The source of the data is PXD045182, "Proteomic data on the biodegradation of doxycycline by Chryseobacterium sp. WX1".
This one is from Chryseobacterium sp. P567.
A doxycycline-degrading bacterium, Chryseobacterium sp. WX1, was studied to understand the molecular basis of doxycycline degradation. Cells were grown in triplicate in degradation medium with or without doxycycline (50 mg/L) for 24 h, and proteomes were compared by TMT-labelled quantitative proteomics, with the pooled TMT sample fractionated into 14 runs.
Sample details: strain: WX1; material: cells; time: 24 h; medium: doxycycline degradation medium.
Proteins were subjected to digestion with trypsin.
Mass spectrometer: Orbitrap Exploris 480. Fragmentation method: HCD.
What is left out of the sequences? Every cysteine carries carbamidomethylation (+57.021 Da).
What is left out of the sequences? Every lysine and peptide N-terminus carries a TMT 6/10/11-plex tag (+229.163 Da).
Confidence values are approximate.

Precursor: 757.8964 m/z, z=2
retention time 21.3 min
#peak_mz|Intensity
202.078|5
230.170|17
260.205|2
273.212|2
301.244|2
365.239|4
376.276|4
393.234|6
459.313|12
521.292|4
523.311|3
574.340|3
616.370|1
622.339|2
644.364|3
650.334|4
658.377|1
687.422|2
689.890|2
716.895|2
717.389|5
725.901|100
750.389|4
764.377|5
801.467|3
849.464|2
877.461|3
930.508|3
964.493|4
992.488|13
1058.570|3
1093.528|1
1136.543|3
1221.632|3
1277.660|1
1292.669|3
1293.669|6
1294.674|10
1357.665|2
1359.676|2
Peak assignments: 376.276 = y1 +K, 523.311 = y2 +M(ox), 393.234 = b1 +Y, 521.292 = b2 +Q, 650.334 = b3 +E, 764.377 = b4 +N, 877.461 = b5 +L, 992.488 = b6 +D, 459.313 = y2-CH4SO, 574.340 = y3-CH4SO, 687.422 = y4-CH4SO, 801.467 = y5-CH4SO, 930.508 = y6-CH4SO, 1058.570 = y7-CH4SO, 365.239 = a1, 622.339 = a3, 849.464 = a5, 964.493 = a6, 725.901 = precursor-CH4SO 2+, 230.170 = whole tag
Peptide candidates:
* YQENLDM(ox)K: almost certain
Modified residues: oxidation on M7; Backbone bonds with an ion: 7 of 7; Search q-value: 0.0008; From protein: Inosine-5'-monophosphate dehydrogenase (guaB, A0A5R9PSR5)